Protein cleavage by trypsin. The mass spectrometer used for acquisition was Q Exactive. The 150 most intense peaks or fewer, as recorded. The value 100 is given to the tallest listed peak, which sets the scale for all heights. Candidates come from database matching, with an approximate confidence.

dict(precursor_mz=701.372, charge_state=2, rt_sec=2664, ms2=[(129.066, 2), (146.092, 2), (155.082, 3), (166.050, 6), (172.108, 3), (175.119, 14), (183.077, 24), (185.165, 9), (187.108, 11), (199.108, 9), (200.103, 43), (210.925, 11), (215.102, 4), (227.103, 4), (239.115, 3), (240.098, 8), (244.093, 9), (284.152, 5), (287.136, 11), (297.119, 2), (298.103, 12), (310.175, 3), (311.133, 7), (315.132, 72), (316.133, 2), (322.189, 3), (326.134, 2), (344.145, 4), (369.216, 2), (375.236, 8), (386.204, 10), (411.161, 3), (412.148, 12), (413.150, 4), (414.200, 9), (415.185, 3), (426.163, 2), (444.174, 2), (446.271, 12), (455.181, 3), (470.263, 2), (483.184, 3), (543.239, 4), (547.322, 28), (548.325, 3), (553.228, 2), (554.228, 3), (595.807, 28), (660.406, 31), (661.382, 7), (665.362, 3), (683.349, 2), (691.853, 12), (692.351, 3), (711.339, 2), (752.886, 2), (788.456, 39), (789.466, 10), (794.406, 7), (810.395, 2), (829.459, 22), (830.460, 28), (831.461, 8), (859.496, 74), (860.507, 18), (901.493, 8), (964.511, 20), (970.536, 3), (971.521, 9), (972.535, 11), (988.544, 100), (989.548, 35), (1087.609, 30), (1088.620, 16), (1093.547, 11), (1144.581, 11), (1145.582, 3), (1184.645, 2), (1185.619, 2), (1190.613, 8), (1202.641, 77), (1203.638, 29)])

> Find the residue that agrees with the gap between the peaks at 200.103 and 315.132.
A residue mass of 115.027, that of aspartate (D), matches the observed gap of 115.029.

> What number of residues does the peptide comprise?
The peptide is 13 residues long.

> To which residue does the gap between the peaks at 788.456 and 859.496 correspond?
Gap: 71.040 | Match: alanine (A) | Residue mass: 71.037

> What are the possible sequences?
* AQDVEAQLTATVR (99%)

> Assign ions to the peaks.
175.119	y1
375.236	y3
446.271	y4
547.322	y5
660.406	y6
788.456	y7
859.496	y8
988.544	y9
1087.609	y10
1202.641	y11
200.103	b2
315.132	b3
414.200	b4
543.239	b5
322.189	y6-NH3^2
970.536	y9-H2O
971.521	y9-NH3
1184.645	y11-H2O
1185.619	y11-NH3
183.077	b2-NH3
297.119	b3-H2O
298.103	b3-NH3
172.108	a2
287.136	a3
386.204	a4
187.108	DV-CO internal
215.102	DV internal
244.093	QD internal
326.134	DVE-H2O internal
344.145	DVE internal
415.185	DVEA internal
316.133	b3 13C
548.325	y5 13C
789.466	y7 13C
860.507	y8 13C
989.548	y9 13C
1088.620	y10 13C
1203.638	y11 13C
Likely co-fragmented peptide: LVPEGIEGQVAYK/2 at m/z 701.88, with y2 310.175, y6 665.362, y7 794.406, y9 964.511, y11 1190.613